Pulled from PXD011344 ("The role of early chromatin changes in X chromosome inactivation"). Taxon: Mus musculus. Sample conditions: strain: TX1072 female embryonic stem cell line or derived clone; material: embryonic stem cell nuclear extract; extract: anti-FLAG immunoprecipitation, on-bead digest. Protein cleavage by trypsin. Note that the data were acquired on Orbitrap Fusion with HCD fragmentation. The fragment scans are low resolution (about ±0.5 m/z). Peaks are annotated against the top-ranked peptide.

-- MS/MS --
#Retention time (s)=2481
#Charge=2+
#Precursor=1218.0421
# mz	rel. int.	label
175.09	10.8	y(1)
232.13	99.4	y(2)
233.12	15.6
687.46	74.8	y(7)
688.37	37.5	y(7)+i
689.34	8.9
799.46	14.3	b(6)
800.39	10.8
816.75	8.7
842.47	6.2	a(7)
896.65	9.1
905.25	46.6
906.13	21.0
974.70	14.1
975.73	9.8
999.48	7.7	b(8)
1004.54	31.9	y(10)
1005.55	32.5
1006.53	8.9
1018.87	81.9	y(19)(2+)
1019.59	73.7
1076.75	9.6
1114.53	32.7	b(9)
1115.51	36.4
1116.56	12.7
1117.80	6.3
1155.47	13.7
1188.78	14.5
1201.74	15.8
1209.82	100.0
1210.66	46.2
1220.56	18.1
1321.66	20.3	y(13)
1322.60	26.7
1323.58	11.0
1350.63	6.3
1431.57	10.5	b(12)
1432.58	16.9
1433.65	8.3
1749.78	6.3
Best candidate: FHDKRDAEDAMDAMDGAVLDGR
Confidence: high, 90%
Chemical formula: C99H155N31O37S2
Monoisotopic mass: 2434.0642 Da
Explained intensity: 41%
From protein: Serine/arginine-rich splicing factor 2 (Srsf2, Q62093)
Protein positions: 62-83
Species: Mus musculus
Order not shown by the fragments: F1-D3, K4-D6, A7-E8, A10-D12, A13-D15, G16-D20